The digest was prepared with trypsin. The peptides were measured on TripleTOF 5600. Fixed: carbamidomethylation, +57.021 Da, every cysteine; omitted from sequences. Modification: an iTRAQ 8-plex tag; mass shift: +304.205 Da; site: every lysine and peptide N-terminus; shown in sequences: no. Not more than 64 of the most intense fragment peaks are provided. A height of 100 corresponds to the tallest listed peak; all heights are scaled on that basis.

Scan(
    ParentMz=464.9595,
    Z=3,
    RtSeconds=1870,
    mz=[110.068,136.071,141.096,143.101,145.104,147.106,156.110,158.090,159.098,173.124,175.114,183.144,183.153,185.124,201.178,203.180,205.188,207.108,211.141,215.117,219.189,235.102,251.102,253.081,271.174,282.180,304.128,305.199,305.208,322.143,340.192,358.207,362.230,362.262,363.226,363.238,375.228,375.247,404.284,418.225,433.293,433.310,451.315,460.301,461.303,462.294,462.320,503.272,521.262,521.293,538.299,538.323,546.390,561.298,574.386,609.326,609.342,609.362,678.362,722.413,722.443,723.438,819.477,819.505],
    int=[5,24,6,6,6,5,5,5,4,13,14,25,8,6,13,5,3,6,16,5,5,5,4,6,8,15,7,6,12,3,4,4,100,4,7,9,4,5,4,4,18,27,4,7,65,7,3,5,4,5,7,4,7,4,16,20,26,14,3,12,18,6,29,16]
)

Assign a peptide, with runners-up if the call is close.
1) GVIPLAYSIR (99%)

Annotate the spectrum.
y3 = 375.228, y4 = 538.299, y5 = 609.342, y6 = 722.413, y7 = 819.477, b1 = 362.230, b2 = 461.303, b3 = 574.386, y1-NH3 = 158.090, y2-NH3 = 271.174, y3-NH3 = 358.207, y4-NH3 = 521.262, a2 = 433.310, a3 = 546.390, int YS = 251.102, int PLA = 282.180

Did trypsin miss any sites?
No, none.